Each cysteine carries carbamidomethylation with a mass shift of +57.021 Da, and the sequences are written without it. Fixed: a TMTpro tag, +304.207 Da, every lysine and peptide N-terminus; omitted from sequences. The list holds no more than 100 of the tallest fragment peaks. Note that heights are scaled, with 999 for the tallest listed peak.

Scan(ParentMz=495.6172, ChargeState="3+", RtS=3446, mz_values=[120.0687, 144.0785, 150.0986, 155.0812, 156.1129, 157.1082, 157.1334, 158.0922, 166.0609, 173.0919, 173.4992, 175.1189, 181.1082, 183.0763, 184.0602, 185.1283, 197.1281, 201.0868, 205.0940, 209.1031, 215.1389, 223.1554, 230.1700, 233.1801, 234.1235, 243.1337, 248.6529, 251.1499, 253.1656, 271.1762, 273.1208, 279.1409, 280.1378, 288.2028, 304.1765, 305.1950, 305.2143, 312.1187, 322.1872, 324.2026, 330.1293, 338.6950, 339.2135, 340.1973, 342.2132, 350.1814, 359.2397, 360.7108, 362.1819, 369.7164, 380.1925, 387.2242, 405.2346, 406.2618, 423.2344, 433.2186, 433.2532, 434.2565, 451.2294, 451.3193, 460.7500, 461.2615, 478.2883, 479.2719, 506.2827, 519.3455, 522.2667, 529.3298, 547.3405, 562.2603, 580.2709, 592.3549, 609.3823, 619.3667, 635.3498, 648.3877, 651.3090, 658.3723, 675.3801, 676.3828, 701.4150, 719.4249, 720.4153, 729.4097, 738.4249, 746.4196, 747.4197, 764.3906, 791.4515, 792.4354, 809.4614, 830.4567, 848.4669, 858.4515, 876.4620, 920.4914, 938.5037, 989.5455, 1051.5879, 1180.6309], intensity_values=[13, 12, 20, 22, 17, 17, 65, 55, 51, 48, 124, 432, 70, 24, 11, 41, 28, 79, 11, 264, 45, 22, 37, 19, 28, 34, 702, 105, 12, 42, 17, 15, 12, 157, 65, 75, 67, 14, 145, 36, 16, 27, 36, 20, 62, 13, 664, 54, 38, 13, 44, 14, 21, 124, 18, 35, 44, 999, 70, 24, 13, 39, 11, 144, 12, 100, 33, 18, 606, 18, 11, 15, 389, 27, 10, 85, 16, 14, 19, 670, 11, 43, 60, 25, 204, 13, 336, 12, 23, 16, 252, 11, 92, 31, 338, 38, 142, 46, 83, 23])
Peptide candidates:
  EIEAEIHALR | near certain
Molecular formula: C59[13C]7H110N16[15N]2O20
Error: -1.5 ppm
Explained intensity: 89%
Backbone bonds with an ion: 9 of 9
Source protein: Neurofilament medium polypeptide (Nefm, P12839)
Location: 127-136
Species: Rattus norvegicus
Observed mass: 1483.830 Da
Residues the ladder does not order: none
Marked peaks: y1-H2O+ = 157.1082; internal AL-CO = 157.1334; y1-NH3+ = 158.0922; internal EA-CO = 173.0919; y1+ = 175.1189; internal HA-CO = 181.1082; internal EA-H2O = 183.0763; internal AL = 185.1283; internal EA = 201.0868; internal HA = 209.1031; internal IE-CO = 215.1389; internal IH-CO = 223.1554; internal IE = 243.1337; y4++ = 248.6529; internal IH = 251.1499; y2-NH3+ = 271.1762; y2+ = 288.2028; y5++ = 305.1950; whole tag = 305.2143; internal EAE-H2O = 312.1187; internal IHA = 322.1872; internal EAE = 330.1293; y3-NH3+ = 342.2132; y3+ = 359.2397; y6-H2O++ = 360.7108; internal EIH-H2O = 362.1819; y6++ = 369.7164; internal EIH = 380.1925; y7++ = 405.2346; a1+ = 406.2618; b1+ = 434.2565; internal AEIH = 451.2294; y8-H2O++ = 460.7500; y4-H2O+ = 478.2883; y4-NH3+ = 479.2719; a2+ = 519.3455; b2-H2O+ = 529.3298; b2+ = 547.3405; y5-NH3+ = 592.3549; y5+ = 609.3823; a3+ = 648.3877; b3-H2O+ = 658.3723; b3+ = 676.3828; a4+ = 719.4249; y6-H2O+ = 720.4153; b4-H2O+ = 729.4097; y6+ = 738.4249; b4+ = 747.4197; y7-H2O+ = 791.4515; y7-NH3+ = 792.4354; y7+ = 809.4614; a5+ = 848.4669; b5-H2O+ = 858.4515; b5+ = 876.4620; y8-H2O+ = 920.4914; y8+ = 938.5037; b6+ = 989.5455; y9+ = 1051.5879

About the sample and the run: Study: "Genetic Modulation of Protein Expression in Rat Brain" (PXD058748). The analysed material came from Rattus norvegicus. Recorded for this sample: material: whole brain. Enzymatic digestion was performed using trypsin. MS2 spectra: HCD, acquired on Orbitrap Fusion.